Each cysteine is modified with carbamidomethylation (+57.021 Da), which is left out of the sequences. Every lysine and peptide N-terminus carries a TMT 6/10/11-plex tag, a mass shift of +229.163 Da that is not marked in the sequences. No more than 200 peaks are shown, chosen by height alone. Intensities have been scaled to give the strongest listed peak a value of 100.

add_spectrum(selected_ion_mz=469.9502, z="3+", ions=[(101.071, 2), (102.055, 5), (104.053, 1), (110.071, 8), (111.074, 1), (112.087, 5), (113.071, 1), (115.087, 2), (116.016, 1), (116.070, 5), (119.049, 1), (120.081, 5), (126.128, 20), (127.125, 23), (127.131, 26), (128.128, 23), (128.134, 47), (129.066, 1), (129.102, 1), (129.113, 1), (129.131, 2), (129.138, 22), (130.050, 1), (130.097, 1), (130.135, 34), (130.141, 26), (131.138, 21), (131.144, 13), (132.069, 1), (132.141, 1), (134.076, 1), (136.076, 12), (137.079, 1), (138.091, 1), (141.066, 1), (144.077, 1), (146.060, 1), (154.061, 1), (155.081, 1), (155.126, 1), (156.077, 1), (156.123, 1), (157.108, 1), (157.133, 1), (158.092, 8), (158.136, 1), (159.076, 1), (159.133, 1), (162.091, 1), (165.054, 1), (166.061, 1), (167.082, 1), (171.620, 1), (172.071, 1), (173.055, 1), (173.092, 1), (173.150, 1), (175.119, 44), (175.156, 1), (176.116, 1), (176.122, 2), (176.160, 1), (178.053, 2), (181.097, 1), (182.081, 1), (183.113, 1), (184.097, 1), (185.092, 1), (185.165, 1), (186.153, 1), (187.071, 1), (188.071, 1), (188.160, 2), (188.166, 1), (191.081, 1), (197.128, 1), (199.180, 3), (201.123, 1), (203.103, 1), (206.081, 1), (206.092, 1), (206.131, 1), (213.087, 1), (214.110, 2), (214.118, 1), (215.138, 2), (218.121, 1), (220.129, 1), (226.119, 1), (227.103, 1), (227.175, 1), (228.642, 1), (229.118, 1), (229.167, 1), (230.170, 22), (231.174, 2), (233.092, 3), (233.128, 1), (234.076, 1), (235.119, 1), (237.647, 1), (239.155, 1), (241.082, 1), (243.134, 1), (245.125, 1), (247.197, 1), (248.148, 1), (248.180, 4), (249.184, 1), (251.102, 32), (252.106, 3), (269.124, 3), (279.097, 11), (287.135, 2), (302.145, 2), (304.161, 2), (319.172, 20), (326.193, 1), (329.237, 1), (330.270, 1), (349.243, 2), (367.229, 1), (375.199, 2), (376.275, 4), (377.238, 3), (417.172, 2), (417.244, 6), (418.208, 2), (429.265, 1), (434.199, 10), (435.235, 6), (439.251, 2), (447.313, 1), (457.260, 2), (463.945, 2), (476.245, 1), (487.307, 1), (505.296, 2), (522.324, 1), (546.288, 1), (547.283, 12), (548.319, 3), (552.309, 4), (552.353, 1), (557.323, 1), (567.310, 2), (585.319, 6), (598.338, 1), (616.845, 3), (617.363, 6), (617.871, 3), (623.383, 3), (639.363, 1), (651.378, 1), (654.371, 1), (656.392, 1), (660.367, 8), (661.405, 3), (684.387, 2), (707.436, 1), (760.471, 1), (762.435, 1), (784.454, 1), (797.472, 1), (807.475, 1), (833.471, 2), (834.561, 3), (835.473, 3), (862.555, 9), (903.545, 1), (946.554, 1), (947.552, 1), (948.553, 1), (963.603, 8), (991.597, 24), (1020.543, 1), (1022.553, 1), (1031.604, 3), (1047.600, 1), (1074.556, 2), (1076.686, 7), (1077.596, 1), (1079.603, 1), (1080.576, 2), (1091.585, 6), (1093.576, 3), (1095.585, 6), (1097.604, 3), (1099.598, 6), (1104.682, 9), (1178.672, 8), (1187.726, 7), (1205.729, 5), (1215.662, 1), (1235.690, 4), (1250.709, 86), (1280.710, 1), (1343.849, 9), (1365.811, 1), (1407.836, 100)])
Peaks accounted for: 101.07 Q immonium; 102.06 E immonium; 112.09 R-NH3 immonium; 120.08 F immonium; 126.13 reporter ion; 127.13 reporter ion; 127.13 reporter ion; 128.13 reporter ion; 128.13 reporter ion; 129.11 R immonium; 129.13 reporter ion; 129.14 reporter ion; 130.14 reporter ion; 130.14 reporter ion; 131.14 reporter ion; 131.14 reporter ion; 132.14 reporter ion isotope; 157.11 y1-H2O; 158.09 y1-NH3; 175.12 y1; 176.12 y1 isotope; 230.17 whole tag; 231.17 whole tag isotope; 287.14 y2-NH3; 304.16 y2; 349.24 a1; 377.24 b1; 417.24 y3; 463.95 precursor-H2O(3+); 505.30 b2; 546.29 y4; 617.36 b6(2+); 617.87 b6(2+) isotope; 834.56 a3; 862.56 b3; 903.55 y5; 963.60 a4; 991.60 b4; 1031.60 y6; 1076.69 a5; 1104.68 b5; 1407.84 precursor
Candidate sequences:
1. FQKELER (0.99)
Precursor mass error: +0.0 ppm
Matched intensity: 56%
Cleavages seen: 6 of 6
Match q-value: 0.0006
From protein: Large ribosomal subunit protein mL44 (MRPL44, Q9H9J2)
Residues: 41-47
Protein's organism: Homo sapiens
Observed mass: 1406.829 Da
Order taken from the database: none

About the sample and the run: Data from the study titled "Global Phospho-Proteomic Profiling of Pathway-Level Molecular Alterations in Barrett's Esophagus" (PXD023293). Species of origin: Homo sapiens. The sample: material: esophageal biopsy; multiplexed: Barrett's esophagus, paired adjacent normal and non-Barrett's control biopsies. Digestion protease: trypsin. Note that the instrument was Q Exactive HF-X. Peaks come from MaxQuant's processed lists, in which most multiply charged fragments are given as 1+.